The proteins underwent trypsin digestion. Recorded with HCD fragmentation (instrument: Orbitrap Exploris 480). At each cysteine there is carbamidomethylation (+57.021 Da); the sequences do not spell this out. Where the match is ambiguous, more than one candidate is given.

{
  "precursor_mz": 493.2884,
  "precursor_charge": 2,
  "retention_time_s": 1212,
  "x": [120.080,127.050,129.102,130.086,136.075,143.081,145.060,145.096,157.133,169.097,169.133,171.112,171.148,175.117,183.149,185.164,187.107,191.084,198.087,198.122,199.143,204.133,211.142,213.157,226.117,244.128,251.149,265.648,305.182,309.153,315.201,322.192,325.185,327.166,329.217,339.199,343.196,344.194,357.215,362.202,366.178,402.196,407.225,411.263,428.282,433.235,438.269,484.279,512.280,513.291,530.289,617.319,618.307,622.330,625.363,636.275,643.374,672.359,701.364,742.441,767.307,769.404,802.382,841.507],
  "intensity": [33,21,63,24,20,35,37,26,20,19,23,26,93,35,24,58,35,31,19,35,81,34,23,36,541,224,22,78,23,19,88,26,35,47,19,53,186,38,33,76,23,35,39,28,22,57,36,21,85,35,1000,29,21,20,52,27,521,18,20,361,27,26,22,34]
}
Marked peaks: {"y2 +GK": 204.133, "y3 +T": 305.182, "y4 +G": 362.202, "y5 +A": 433.235, "y6 +P": 530.289, "y6^2": 265.648, "y7 +L": 643.374, "y7^2": 322.192, "y8 +V": 742.441, "y9 +V": 841.507, "b2 +GS": 145.060, "b3 +V": 244.128, "b4 +V": 343.196, "y1-H2O": 129.102, "y1-NH3": 130.086, "y2-NH3": 187.107, "y4-H2O": 344.194, "y6-H2O": 512.280, "y7-H2O": 625.363, "b2-H2O": 127.050, "b3-H2O": 226.117, "b4-H2O": 325.185, "b5-H2O": 438.269, "a4": 315.201, "p-H2O^2": 484.279, "internal PA": 169.097, "internal VV-CO": 171.148, "internal LP-CO": 183.149, "internal VL-CO": 185.164, "internal VV": 199.143, "internal LP": 211.142, "internal VL": 213.157, "internal PAGT": 327.166, "internal LPAG": 339.199}
Shortlist: {"GSVVLPAGTGK": "99%"}
Theoretical neutral mass: 984.5604 Da
Precursor error: +1.9 ppm
Bonds covered: 8 of 10
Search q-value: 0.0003
Precursor neutral mass: 984.562 Da
Residues the ladder does not order: G1-S2, G10-K11